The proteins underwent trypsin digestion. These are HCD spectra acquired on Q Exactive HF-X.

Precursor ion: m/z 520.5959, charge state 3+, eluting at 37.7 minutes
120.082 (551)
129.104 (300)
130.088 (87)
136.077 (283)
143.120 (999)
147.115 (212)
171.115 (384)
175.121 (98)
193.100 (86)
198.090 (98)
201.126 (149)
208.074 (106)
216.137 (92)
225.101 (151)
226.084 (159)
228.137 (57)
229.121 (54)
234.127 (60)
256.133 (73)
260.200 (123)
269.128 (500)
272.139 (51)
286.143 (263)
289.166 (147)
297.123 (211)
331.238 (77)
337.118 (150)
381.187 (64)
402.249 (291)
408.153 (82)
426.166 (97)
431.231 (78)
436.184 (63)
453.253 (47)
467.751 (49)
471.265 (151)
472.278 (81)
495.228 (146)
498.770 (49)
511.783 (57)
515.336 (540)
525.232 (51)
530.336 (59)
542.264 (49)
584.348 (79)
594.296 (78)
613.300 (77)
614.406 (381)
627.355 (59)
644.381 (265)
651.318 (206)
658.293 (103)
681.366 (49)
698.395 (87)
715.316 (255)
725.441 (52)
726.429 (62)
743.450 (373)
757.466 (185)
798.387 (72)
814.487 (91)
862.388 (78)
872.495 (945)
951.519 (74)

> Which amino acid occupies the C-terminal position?
Lysine, symbol K.

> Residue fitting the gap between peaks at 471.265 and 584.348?
Gap: 113.083 | Match: leucine or isoleucine (L/I) | Residue mass: 113.084

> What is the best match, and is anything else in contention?
SKSPALNFGYNSM(ox)K (99%)

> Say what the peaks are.
120.082 F immonium
129.104 y(1)-H2O
130.088 y(1)-NH3
136.077 Y immonium
147.115 y(1)
216.137 b(2)
256.133 internal SPA
286.143 b(3)-NH3
381.187 y(3)
431.231 y(4)-CH4SO
453.253 b(5)-H2O
471.265 b(5)
495.228 y(4)
584.348 b(6)
594.296 y(5)-CH4SO
651.318 y(6)-CH4SO
658.293 y(5)
681.366 b(7)-NH3
698.395 b(7)
715.316 y(6)
798.387 y(7)-CH4SO
862.388 y(7)